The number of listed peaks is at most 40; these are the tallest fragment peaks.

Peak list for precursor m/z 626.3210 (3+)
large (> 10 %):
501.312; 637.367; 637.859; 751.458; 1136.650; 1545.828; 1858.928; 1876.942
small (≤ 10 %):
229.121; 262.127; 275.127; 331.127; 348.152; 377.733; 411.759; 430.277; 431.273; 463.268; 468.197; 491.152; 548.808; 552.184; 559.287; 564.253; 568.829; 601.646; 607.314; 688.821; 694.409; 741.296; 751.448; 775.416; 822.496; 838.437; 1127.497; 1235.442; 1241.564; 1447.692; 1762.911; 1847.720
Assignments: 331.13 -> b4; 430.28 -> y4; 491.15 -> b5; 501.31 -> y5; 568.83 -> y11(2+); 607.31 -> y17(3+); 637.37 -> y12(2+); 688.82 -> b13(2+); 741.30 -> b7; 751.46 -> y7; 822.50 -> y8; 838.44 -> y15(2+); 1136.65 -> y11; 1447.69 -> b14; 1762.91 -> y16; 1876.94 -> parent
Potential peptides:
#1 GGSEC[Carbamidomethyl]IHSNLAIHAAIAR | 0.65
#2 GGSEC[Carbamidomethyl]IHSNLALHAAIAR | 0.30
These differ only by I and L, which have the same mass.

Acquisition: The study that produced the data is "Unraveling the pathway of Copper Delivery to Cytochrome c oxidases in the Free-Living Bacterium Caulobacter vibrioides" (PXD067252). Taxon: Caulobacter vibrioides NA1000. Peptides were generated by digestion with trypsin. The instrument used was timsTOF Pro.